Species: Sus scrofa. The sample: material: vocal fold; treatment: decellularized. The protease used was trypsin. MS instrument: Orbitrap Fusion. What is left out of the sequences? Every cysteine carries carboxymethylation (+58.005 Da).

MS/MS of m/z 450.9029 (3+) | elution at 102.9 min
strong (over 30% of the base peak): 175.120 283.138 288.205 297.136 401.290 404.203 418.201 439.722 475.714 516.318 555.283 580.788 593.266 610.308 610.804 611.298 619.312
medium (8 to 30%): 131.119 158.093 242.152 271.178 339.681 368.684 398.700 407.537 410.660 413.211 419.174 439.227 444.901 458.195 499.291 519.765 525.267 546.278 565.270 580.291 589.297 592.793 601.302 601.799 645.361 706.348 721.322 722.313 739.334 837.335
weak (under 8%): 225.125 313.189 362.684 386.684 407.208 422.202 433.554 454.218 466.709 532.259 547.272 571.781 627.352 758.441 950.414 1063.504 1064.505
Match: IQAIELEDLLR plus a calcium ion in place of two protons (+37.947 Da), site not determined, probability 0.90
Observed mass: 1349.687 Da
Explained peaks:
m/z 175.120: y1
m/z 288.205: y2
m/z 401.290: y3
m/z 516.318: y4
m/z 645.361: y5
m/z 758.441: y6
m/z 519.765: y8 2+
m/z 555.283: y9 2+
m/z 619.312: y10 2+
m/z 413.211: y10 3+
m/z 242.152: b2
m/z 313.189: b3
m/z 593.266: b5
m/z 706.348: b6
m/z 950.414: b8
m/z 1063.504: b9
m/z 158.093: y1-NH3
m/z 271.178: y2-NH3
m/z 499.291: y4-NH3
m/z 627.352: y5-H2O
m/z 454.218: y7-H2O 2+
m/z 546.278: y9-H2O 2+
m/z 610.308: y10-H2O 2+
m/z 610.804: y10-NH3 2+
m/z 225.125: b2-NH3
m/z 565.270: a5
m/z 444.901: parent-H2O 3+
m/z 1064.505: b9 13C